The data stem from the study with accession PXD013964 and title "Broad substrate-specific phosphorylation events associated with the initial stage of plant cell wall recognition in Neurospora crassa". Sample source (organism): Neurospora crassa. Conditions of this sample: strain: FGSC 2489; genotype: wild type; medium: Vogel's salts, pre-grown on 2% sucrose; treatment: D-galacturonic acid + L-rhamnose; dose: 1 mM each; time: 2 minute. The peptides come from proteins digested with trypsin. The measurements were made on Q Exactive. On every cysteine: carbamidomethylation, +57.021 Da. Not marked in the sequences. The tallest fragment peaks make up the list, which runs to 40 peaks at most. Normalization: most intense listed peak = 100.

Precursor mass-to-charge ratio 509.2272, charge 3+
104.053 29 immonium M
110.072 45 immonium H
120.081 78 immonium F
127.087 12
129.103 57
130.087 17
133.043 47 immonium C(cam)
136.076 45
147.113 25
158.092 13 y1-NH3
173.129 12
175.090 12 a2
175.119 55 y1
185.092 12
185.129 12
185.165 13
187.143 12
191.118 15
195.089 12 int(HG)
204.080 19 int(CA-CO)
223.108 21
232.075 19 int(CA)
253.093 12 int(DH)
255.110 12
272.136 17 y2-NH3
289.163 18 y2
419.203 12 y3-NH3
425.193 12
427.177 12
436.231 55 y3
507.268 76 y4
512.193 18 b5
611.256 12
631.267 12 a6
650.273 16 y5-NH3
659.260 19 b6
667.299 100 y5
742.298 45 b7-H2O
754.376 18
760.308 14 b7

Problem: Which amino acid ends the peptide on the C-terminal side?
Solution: R (arginine).

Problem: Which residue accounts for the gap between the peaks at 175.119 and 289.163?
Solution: Spacing 114.044 -> asparagine (N), residue mass 114.043.

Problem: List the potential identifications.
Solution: MADHGFTVCAFNR (almost certain)

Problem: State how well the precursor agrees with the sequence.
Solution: The calculated value is m/z 509.2273, and the resulting error is -0.3 ppm.

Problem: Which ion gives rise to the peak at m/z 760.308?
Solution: m/z 760.308 represents b7, namely the first 7 residues (MADHGFT), charge 1+.

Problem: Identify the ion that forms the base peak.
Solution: The identity of the m/z 667.299 peak is y5: the last 5 residues (CAFNR), charge 1+.

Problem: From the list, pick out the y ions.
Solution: y1, y2, y3, y4 and y5.